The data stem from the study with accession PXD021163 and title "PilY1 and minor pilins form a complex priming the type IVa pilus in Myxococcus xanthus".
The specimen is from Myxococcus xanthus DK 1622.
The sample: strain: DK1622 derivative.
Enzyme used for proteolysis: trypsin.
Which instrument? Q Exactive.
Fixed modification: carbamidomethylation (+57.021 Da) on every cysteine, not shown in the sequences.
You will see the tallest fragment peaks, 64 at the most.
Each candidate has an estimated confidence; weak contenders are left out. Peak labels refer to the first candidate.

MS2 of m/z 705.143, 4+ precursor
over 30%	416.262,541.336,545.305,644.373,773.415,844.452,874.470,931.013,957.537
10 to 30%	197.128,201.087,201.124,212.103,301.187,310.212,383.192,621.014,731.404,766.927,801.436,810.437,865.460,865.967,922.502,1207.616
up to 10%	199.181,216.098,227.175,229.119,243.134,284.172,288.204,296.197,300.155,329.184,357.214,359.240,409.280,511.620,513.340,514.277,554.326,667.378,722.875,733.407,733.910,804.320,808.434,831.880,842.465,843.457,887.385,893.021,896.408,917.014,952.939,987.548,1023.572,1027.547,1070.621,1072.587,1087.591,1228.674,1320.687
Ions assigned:
288.204  y2 +LR
359.240  y3 +A
416.262  y4 +G
545.305  y5 +E
644.373  y6 +V
773.415  y7 +E
844.452  y8 +A
957.537  y9 +L
1070.621  y10 +L
357.214  b3 +KLD
541.336  b5 +AL
554.326  b10++
667.378  b12++ +PE
731.404  b13++ +Q
766.927  b14++ +A
511.620  b14+++
810.437  b15++ +S
874.470  b16++ +Q
931.013  b17++ +L
621.014  b17+++
987.548  b18++ +L
1087.591  b20++ +AE
801.436  b22+++ +VE
865.460  b16-H2O++
922.502  b17-NH3++
513.340  a5
199.181  internal LL-CO
201.087  internal AE
201.124  internal LD-CO
216.098  internal SQ
227.175  internal LL
229.119  internal LD
243.134  internal EL
300.155  internal LDA
329.184  internal SQL
865.967  b16-H2O++ isotope
Proposed peptide: KLDALPAELRPEQASQLLAEVEGALR
Certainty: confident
Modifications: none; Elemental formula: C123H209N35O40; Matched intensity: 77%; Protein match: Uncharacterized protein (MXAN_0816, Q1DE44); Organism: Myxococcus xanthus; Precursor neutral mass: 2816.543 Da